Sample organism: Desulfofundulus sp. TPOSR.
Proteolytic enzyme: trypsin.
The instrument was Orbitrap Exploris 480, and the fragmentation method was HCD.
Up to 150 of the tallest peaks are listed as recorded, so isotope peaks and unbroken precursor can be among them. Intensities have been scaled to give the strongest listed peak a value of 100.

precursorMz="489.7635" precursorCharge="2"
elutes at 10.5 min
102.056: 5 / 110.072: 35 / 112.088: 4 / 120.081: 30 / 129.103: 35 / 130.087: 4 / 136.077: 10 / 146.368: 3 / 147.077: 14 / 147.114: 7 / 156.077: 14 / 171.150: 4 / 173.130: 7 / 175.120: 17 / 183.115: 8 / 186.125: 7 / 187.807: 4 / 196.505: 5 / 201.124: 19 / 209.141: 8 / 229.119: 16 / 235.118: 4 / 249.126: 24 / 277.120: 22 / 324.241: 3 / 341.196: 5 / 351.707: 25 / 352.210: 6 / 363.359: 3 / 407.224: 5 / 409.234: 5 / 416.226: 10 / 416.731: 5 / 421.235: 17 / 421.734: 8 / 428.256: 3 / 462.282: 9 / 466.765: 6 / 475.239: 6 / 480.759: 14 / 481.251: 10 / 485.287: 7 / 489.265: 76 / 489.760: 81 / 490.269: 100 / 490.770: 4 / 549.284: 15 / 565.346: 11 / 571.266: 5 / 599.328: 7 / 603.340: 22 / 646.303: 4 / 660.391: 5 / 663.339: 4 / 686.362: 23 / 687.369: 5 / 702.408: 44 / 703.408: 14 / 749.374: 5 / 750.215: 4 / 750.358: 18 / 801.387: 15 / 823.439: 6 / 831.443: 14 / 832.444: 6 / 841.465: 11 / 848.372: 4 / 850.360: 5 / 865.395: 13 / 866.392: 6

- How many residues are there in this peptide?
  7 residues long.

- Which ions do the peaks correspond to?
  y1+ +H (156.077) | y3+ +RY (475.239) | y4+ +K (603.340) | y5+ +V (702.408) | y5++ (351.707) | y6+ +E (831.443) | y6++ (416.226) | b2+ +FE (277.120) | b5+ +VKR (660.391) | b6+ +Y (823.439) | y6-H2O++ (407.224) | a2+ (249.126) | p-H2O++ (480.759) | p-NH3++ (481.251) | p++ (489.760) | int. EV-CO (201.124) | int. EV (229.119) | imm(E) (102.056) | imm(H) (110.072) | imm(R-NH3) (112.088) | imm(F) (120.081) | imm(Y) (136.077) | y5++ iso1 (352.210) | y6++ iso1 (416.731) | y5+ iso1 (703.408) | y6+ iso1 (832.444)

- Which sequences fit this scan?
  FEVKRYH (prob. 99%)